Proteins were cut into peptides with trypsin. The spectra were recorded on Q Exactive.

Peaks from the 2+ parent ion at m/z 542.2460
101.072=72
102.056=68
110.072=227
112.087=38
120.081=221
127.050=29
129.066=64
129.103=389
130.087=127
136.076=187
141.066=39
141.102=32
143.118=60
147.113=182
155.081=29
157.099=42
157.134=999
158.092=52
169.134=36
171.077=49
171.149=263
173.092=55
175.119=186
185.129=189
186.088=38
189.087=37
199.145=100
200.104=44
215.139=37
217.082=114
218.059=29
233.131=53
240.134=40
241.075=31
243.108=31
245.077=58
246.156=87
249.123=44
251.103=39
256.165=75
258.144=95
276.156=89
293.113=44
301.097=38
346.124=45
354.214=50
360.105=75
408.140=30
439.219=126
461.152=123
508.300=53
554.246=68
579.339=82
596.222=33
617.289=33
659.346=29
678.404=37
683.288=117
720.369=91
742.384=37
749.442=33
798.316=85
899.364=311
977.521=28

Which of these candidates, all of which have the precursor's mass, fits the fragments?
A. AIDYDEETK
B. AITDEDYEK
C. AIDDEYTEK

Choose B, AITDEDYEK.

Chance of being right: 0.99
Peak annotations:
102.056	imm(E)
129.103	y1-H2O
130.087	y1-NH3
136.076	imm(Y)
147.113	y1
157.134	a2
185.129	b2
189.087	internal TD-CO
215.139	internal IT
217.082	internal TD
245.077	internal DE
258.144	y2-H2O
276.156	y2
293.113	internal YE
346.124	internal TDE
360.105	internal DED
408.140	internal EDY
439.219	y3
461.152	internal TDED
554.246	y4
683.288	y5
798.316	y6
899.364	y7